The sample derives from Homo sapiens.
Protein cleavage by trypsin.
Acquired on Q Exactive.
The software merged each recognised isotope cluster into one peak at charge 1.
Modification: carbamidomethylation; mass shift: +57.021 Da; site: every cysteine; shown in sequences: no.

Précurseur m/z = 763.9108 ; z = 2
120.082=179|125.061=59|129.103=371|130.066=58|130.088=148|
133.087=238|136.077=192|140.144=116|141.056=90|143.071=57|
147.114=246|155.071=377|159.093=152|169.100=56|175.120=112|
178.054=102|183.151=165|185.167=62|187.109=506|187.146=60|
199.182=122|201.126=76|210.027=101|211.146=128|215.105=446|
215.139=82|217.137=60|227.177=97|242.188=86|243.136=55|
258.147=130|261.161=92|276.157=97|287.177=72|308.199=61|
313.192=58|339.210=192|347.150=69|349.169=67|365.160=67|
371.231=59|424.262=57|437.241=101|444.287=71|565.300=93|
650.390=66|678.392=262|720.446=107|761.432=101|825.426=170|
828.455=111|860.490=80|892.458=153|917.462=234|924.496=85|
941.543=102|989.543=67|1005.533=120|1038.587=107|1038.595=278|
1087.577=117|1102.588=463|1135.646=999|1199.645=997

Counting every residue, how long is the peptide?
13 residues.

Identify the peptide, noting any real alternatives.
{"DVIPPLEQLM[+15.9949]VEK": "very strong, 99%"}

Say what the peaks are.
129.10 y1-H2O
130.09 y1-NH3
147.11 y1
187.11 a2
215.11 b2
258.15 y2-H2O
276.16 y2
308.20 internal-IPP
437.24 internal-PPLE
565.30 internal-PPLEQ
678.39 internal-PPLEQL
828.46 y7-CH4SO
892.46 y7
941.54 y8-CH4SO
1005.53 y8
1038.60 y9-CH4SO
1102.59 y9
1135.65 y10-CH4SO
1199.65 y10

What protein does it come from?
Rho GTPase-activating protein 15 (ARHGAP15, Q53QZ3), residues 70 to 82.